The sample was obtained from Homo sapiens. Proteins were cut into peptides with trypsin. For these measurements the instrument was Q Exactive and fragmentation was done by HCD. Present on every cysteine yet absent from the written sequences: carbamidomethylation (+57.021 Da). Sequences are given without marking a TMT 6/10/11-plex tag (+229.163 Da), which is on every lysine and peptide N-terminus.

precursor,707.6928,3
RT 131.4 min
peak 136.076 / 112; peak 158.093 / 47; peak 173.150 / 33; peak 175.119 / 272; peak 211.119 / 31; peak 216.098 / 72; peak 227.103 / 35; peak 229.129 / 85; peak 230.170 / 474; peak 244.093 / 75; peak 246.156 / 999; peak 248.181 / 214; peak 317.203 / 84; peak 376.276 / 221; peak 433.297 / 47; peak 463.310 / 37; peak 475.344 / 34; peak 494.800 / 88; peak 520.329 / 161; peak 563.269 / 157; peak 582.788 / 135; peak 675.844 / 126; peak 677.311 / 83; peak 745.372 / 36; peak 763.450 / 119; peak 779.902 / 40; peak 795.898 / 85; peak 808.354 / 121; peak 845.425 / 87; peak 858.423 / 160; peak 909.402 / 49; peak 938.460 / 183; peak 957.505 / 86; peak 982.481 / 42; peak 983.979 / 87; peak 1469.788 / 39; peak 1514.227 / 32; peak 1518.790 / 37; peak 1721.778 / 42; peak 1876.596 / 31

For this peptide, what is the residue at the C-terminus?
That is arginine (R).

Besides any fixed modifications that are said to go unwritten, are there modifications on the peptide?
No, nothing to report.

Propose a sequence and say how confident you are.
SMDNMTVRVPETVADAR - 99%

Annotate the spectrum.
158.093 (y1-NH3), 175.119 (y1), 227.103 (internal PE), 229.129 (y2-NH3), 230.170 (cleaved tag), 246.156 (y2), 317.203 (b1), 563.269 (b3), 582.788 (b8²⁺), 677.311 (b4), 745.372 (b11²⁺), 779.902 (y14²⁺), 795.898 (b12²⁺), 808.354 (b5), 845.425 (b13²⁺), 858.423 (y8), 909.402 (b6), 938.460 (b15²⁺), 957.505 (y9)

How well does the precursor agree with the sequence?
The calculated m/z comes out at 707.6925, for an error of +0.4 ppm.

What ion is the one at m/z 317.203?
Peak at m/z 317.203, assigned b1: the first residue (S), charge 1+.

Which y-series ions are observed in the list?
y1, y2, y8, y9 and y14.

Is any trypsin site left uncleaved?
The peptide has 1, after R8.